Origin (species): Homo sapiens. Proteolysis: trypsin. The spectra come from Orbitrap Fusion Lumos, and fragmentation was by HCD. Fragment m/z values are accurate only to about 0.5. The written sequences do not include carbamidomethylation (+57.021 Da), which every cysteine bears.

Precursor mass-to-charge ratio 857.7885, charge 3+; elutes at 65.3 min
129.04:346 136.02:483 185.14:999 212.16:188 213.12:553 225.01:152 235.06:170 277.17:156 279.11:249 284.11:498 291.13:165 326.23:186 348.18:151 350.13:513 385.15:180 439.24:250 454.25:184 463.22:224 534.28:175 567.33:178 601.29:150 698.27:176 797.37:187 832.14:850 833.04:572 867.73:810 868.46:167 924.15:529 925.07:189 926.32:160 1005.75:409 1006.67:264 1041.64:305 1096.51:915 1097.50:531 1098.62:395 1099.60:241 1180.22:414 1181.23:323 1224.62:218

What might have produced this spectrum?
LVYDAYLAPNNLKPVVAEFYGSK
Confidence: secure

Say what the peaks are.
129.04 y(1)-H2O, 136.02 imm. Y, 185.14 a(2), 213.12 b(2), 291.13 y(3), 348.18 a(3), 454.25 y(4), 463.22 a(4), 534.28 a(5), 601.29 y(5), 832.14 y(15)++, 867.73 y(16)++, 924.15 y(17)++, 1005.75 y(18)++, 1096.51 y(10), 1097.50 y(10) iso1, 1180.22 y(21)++, 1224.62 y(11)

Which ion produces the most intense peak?
Peak at m/z 185.14, assigned a(2): the first 2 residues (LV), charge 1+, minus CO.

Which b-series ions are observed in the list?
b2.

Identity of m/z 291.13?
It is y(3) at m/z 291.13: the last 3 residues (GSK), charge 1+.